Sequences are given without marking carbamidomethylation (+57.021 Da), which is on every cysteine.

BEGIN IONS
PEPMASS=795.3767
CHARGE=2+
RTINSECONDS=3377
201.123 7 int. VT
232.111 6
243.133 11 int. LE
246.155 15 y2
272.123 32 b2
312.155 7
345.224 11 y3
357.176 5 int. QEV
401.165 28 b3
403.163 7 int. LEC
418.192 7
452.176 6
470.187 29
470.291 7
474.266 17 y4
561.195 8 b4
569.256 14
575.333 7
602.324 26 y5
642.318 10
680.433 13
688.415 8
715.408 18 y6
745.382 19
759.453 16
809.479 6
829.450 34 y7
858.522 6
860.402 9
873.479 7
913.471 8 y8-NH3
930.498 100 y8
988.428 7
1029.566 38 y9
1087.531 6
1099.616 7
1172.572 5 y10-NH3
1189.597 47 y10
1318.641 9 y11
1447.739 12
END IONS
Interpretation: (+43.01)-DLECVTNLQEVAR (confident)
Mods: carbamylation on the N-terminus
Theoretical neutral mass: 1588.7515 Da
Precursor error: -8.0 ppm
Protein's organism: Homo sapiens
Order not shown by the fragments: D1-L2, A12-R13

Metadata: The material is from Homo sapiens. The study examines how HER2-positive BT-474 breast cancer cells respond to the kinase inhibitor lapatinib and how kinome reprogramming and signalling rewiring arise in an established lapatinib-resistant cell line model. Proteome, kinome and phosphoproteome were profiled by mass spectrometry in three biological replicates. Conditions of this sample: strain: BT-474; material: cultured breast cancer cells; extract: full proteome, hydrophilic strong anion exchange fractionation; fraction: 12. Proteins were cut into peptides with trypsin. Precursors were fragmented using HCD.